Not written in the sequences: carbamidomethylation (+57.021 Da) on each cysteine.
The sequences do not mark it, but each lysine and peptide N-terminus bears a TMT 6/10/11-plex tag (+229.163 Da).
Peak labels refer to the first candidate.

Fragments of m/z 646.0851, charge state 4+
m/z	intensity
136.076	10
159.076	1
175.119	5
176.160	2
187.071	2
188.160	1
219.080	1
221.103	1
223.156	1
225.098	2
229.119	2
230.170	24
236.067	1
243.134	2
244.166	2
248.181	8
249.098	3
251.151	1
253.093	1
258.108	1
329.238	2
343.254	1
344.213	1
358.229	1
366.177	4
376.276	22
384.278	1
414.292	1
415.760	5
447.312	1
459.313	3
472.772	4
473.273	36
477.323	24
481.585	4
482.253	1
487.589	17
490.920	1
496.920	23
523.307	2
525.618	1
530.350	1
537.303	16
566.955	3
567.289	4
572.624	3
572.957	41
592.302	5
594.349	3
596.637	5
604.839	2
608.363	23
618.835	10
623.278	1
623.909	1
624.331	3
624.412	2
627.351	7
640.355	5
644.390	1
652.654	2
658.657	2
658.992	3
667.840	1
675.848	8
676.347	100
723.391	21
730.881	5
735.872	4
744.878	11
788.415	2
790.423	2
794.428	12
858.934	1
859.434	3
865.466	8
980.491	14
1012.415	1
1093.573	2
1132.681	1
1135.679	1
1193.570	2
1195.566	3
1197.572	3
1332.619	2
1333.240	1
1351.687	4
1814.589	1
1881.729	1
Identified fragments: y1 at 376.276, y2 at 477.323, y3 at 608.363, y4 at 723.391, y5 at 794.428, y6 at 865.466, y7 at 980.491, y8 at 1093.573, b1 at 344.213, b3^2 at 415.760, b4^2 at 473.273, b5^2 at 537.303, b6^2 at 618.835, b7 at 1351.687, b7^2 at 676.347, b8^2 at 744.878, b8^3 at 496.920, b10^2 at 858.934, b10^3 at 572.957, b11^3 at 596.637, b13^3 at 658.657, y2-H2O at 459.313, b7-NH3^2 at 667.840, b8-H2O^2 at 735.872, int DA-CO at 159.076, int DA at 187.071, int HL-CO at 223.156, int DH-CO at 225.098, int LD at 229.119, int HL at 251.151, int DH at 253.093, int DAA at 258.108, int DHL at 366.177, Imm-Y at 136.076, intact tag at 230.170, b13^3 iso1 at 658.992, b10^2 iso1 at 859.434
Possible identities:
1. NKEDQYDHLDAADMTK (99%)
Modified residues: only the fixed ones
Elemental formula: C102[13C]12H180N25[15N]3O37S
Calculated mass: 2580.3099 Da
Precursor error: +0.6 ppm
Backbone bonds with an ion: 14 of 15
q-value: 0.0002
Taxon: Homo sapiens
Neutral mass: 2580.311 Da
Order not shown by the fragments: K2-E3

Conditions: Organism: Homo sapiens. The protein sample was treated with trypsin for digestion. Tandem mass spectra were obtained on Q Exactive by means of HCD fragmentation.